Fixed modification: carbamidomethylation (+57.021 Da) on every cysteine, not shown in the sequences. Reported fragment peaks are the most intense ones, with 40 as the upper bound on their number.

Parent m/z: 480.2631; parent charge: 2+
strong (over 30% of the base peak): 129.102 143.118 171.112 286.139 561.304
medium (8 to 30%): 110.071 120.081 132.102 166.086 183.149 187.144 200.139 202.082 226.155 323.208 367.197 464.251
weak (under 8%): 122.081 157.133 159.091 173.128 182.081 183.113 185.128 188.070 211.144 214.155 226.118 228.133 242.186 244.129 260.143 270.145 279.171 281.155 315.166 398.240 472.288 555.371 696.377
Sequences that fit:
* GLDLPPKGY	99%
PTMs: none; Elemental formula: C45H70N10O13; Error: -0.8 ppm; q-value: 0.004; From protein: Probable aconitate hydratase, mitochondrial (aco-2, P34455); Location: 526-534; Measured neutral mass: 958.512 Da; Termini: one end was not made by the enzyme; Order not shown by the fragments: G1-L2, K7-G8
What each peak is: y1 +Y = 182.081, y3 +KG = 367.197, y4 +P = 464.251, y5 +P = 561.304, y5++ = 281.155, b2 +GL = 171.112, b3 +D = 286.139, a2 = 143.118, internal-LP-CO = 183.149, internal-LP = 211.144, internal-PK = 226.155, internal-PPK = 323.208

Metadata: Source organism: Caenorhabditis elegans. Sample conditions: strain: syp-4::ha(ie29); gfp::cosa-1(meIs8); genotype: HA-tagged SYP-4, GFP-tagged COSA-1; material: meiotic nuclei from germline; time: young adult (48 hours after L1); medium: peptone-enriched nematode growth medium with E. coli OP50; treatment: bait: anti-HA antibody (SYP-4::HA); extract: anti-HA immunoprecipitation, in-gel digestion. The protease used was chymotrypsin.